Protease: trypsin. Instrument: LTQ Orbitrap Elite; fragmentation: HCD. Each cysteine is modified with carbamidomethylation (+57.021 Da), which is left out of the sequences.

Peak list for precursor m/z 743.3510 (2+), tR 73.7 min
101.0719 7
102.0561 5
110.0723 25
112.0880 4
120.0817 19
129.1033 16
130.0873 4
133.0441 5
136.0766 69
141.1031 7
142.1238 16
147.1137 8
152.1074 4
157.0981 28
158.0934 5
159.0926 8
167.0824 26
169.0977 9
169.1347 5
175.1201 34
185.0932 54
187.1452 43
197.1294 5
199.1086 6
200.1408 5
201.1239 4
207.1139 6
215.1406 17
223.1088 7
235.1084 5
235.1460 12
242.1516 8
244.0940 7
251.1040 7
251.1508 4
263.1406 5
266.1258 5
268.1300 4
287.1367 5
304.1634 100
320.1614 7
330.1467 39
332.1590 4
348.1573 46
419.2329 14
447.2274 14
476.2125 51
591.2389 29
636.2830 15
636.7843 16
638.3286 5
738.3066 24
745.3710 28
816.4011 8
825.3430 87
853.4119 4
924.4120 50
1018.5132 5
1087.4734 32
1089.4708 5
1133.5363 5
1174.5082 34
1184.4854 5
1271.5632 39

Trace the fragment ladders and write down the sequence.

Neutral precursor mass: 1484.687 Da, from m/z 743.3510 at charge 2+.

The y-ion series, read from the C-terminus, with a start of 19.018 (water plus a proton):
y1 175.1201: +156.1023 = R
y2 304.1634: +129.0433 = E
y4 476.2125: +172.0491 = a gap that could be D + G
y5 591.2389: +115.0264 = perhaps D
y6 738.3066: +147.0677 = F
y7 825.3430: +87.0364 = S
y8 924.4120: +99.0690 = V
y9 1087.4734: +163.0614 = Y
y10 1174.5082: +87.0348 = S
y11 1271.5632: +97.0550 = P
What remains between the final y ion and the whole peptide (MH+)? 214.13 = a gap that could be L/I + T

Putting the steps together: {214.13}PSYVSF{115.0264}{172.0491}ER. This is not a full sequence.

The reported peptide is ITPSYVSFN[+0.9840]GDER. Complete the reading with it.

214.13 = IT (calculated 214.132)
115.0264 = N[+0.9840] (calculated 115.027)
172.0491 = GD (calculated 172.048)
Peptide mass: 1484.678 Da (calculated).

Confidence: 99%
Annotated peaks: y_1 (175.1201), y_2 (304.1634), y_4 (476.2125), y_5 (591.2389), y_6 (738.3066), y_7 (825.3430), y_8 (924.4120), y_9 (1087.4734), y_10 (1174.5082), y_11 (1271.5632), y_11++ (636.2830), b_2 (215.1406), y_1-NH3 (158.0934), y_2-NH3 (287.1367), b_2-H2O (197.1294), a_2 (187.1452), int(PS-CO) (157.0981), int(PS-H2O) (167.0824), int(PS) (185.0932), int(TP) (199.1086), int(SF-CO) (207.1139), int(SY-CO) (223.1088), int(SF) (235.1084), int(YV-CO) (235.1460), int(SY) (251.1040), int(YV) (263.1406), int(PSY-H2O) (330.1467), int(PSY) (348.1573), int(PSYV) (447.2274), Imm-E (102.0561), Imm-R-NH3 (112.0880), Imm-F (120.0817), Imm-Y (136.0766), y_11++ 13C (636.7843)